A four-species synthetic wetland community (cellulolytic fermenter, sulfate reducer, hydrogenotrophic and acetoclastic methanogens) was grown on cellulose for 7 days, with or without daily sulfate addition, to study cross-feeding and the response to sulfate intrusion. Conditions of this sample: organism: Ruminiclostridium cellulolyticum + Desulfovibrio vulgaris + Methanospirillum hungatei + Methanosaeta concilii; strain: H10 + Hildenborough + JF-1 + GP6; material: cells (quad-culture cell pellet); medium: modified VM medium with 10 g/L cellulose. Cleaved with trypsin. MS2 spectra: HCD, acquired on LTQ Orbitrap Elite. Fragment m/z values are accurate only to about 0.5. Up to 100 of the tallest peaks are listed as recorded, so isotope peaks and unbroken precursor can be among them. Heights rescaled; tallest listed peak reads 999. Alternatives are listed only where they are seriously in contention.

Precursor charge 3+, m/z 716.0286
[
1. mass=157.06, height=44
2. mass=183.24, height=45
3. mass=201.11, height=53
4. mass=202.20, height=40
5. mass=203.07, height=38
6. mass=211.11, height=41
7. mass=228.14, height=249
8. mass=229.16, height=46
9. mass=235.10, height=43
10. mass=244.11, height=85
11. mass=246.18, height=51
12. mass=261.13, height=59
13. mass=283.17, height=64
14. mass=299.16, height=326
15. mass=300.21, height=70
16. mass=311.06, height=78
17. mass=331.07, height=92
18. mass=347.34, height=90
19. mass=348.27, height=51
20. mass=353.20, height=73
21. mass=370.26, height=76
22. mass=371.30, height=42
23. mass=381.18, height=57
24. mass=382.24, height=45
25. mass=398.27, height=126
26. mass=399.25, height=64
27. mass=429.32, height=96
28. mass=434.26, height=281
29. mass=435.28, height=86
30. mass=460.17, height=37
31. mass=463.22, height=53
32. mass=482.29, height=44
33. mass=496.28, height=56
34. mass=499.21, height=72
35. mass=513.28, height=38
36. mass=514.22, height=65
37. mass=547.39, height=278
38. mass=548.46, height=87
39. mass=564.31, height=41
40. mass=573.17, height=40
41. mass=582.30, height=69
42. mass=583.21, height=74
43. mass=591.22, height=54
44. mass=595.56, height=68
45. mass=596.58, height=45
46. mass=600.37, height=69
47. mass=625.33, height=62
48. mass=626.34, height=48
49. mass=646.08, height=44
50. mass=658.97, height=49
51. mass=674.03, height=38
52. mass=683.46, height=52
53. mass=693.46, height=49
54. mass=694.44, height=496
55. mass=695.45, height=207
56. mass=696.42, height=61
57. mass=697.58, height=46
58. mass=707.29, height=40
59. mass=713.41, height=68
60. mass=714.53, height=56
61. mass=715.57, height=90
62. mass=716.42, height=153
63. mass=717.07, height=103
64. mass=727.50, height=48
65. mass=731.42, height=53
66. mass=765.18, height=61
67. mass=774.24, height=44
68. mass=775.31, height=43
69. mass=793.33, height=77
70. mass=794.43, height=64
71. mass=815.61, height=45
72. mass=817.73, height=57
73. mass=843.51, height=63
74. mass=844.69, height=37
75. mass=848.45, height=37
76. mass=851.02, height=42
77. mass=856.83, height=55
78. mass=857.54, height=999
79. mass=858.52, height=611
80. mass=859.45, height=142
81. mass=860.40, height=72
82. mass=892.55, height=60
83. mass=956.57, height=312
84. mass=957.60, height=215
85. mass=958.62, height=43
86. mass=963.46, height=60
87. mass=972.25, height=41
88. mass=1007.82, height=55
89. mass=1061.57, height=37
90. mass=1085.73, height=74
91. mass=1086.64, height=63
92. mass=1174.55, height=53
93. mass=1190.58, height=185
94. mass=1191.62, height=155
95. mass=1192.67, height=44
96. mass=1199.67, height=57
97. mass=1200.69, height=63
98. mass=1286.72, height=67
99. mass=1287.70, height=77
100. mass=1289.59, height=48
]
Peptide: LNAVTTMESNEVYFISTVK
Estimated confidence: 99%
Mods: none; Elemental formula: C95H152N22O32S; Mass error: -1.1 ppm; Matched intensity: 55%; Bonds covered: 14 of 18; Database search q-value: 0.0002; From protein: Bacterial Pleckstrin homology domain-containing protein (Ccel_0393, B8I5W1); Protein positions: 120-138; Protein's organism: Ruminiclostridium cellulolyticum; Observed mass: 2145.064 Da; Order not shown by the fragments: L1-N2, T5-M7, V18-K19
Fragment annotation: 246.18 [y(2)+], 347.34 [y(3)+], 434.26 [y(4)+], 547.39 [y(5)+], 694.44 [y(6)+], 857.54 [y(7)+], 429.32 [y(7)++], 956.57 [y(8)+], 1199.67 [y(10)+], 1286.72 [y(11)+], 228.14 [b(2)+], 299.16 [b(3)+], 398.27 [b(4)+], 731.42 [b(7)+], 1061.57 [b(10)+], 1190.58 [b(11)+], 1289.59 [b(12)+], 211.11 [b(2)-NH3+], 482.29 [b(5)-NH3+], 713.41 [b(7)-H2O+], 435.28 [y(4)+ 13C], 548.46 [y(5)+ 13C], 695.45 [y(6)+ 13C], 858.52 [y(7)+ 13C], 957.60 [y(8)+ 13C], 1191.62 [b(11)+ 13C]